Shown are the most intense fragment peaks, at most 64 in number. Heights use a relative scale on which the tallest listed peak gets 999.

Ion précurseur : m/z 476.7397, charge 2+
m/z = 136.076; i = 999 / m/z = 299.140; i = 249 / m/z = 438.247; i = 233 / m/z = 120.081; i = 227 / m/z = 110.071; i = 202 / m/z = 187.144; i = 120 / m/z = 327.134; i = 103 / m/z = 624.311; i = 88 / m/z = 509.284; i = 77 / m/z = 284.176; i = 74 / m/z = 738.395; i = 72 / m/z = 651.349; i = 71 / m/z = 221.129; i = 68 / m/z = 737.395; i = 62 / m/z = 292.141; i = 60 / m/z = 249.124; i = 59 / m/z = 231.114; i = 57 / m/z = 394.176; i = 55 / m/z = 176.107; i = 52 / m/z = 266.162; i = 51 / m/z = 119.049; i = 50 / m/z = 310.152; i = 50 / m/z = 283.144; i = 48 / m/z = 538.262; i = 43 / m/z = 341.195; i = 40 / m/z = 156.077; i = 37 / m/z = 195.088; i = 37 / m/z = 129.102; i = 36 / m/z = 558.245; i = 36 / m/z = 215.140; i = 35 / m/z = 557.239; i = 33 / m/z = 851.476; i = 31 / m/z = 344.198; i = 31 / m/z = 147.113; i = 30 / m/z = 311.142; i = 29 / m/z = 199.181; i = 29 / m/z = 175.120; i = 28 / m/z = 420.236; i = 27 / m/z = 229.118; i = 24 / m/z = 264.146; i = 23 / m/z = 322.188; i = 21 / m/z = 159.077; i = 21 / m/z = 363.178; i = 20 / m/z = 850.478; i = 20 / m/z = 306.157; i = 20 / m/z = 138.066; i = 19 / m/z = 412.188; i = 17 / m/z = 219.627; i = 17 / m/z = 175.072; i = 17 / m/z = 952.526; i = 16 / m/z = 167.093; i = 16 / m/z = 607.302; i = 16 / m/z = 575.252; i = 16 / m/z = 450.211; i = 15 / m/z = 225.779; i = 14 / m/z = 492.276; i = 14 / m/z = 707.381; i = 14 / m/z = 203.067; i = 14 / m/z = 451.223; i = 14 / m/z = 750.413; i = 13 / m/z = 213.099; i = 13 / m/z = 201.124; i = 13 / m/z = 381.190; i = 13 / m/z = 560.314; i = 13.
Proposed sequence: DSVLSEFR - 0.90
PTMs: none
Theoretical neutral mass: 951.4662 Da
Share of listed intensity explained: 11%
Observed mass: 951.465 Da
Residues whose order the peaks leave open: D1-S2, S5-E6
Fragment ions: {"175.120": "y1+", "322.188": "y2+", "538.262": "y4+", "651.349": "y5+", "750.413": "y6+", "203.067": "b2+", "175.072": "a2+", "120.081": "imm(F)"}

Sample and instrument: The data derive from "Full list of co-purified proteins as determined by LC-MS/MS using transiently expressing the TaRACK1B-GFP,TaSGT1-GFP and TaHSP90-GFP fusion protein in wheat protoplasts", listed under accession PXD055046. This one is from Triticum aestivum. Recorded for this sample: material: protoplasts; genotype: transient expression of TaSGT1-GFP; treatment: bait TaSGT1-GFP; time: 16 h after transfection; extract: immunoprecipitation eluate. Enzymatic digestion was performed using trypsin. Ions fragmented via HCD.